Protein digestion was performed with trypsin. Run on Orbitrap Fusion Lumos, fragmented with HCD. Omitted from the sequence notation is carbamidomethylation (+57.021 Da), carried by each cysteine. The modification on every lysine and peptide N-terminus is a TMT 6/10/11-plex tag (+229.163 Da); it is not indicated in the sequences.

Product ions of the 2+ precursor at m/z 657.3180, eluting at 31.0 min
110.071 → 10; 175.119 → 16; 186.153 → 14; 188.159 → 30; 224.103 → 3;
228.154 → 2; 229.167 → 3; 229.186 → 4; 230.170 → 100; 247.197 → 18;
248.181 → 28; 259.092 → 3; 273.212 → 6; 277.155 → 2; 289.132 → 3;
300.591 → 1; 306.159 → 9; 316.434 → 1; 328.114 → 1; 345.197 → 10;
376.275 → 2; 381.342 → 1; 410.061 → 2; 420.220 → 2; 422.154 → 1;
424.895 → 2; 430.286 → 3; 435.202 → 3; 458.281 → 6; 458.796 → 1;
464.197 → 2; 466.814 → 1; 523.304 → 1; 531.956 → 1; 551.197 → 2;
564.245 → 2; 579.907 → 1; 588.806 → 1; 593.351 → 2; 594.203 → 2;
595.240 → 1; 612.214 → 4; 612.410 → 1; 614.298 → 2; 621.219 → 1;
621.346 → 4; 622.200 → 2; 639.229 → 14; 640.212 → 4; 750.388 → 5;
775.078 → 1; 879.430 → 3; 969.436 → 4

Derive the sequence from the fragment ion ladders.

Neutral mass 1312.621 Da (precursor m/z 657.3180, 2+).

Take water plus a proton (19.018) as the start and read the y series from the C-terminus:
y1 175.119: +156.101 = R
y2 306.159: +131.040 = M
y3 435.202: +129.043 = E
y4 564.245: +129.043 = E
y ion 969.436: +405.191 = unidentified residues
The whole peptide (MH+) lies 344.19 above the last y ion, matching D with the terminal +229.16

The b series goes from the N-terminus, and its starting value is a proton (1.007):
b1 345.197: +344.190 = D with the terminal +229.16
b2 458.281: +113.084 = L/I
b3 621.346: +163.065 = Y
b4 750.388: +129.042 = E
b5 879.430: +129.042 = E
MH+ less water exceeds the last b ion by 416.19, corresponding to unidentified residues

Match = DLYEEEMR, mass (calc.) = 1312.617 Da. The mass differences alone cannot distinguish L from I.

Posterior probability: 99%
Peak labels:
175.12	y1
230.17	tag ion
289.13	y2-NH3
306.16	y2
345.20	b1
430.29	a2
435.20	y3
458.28	b2
564.25	y4
593.35	a3
621.35	b3
750.39	b4
879.43	b5
969.44	y7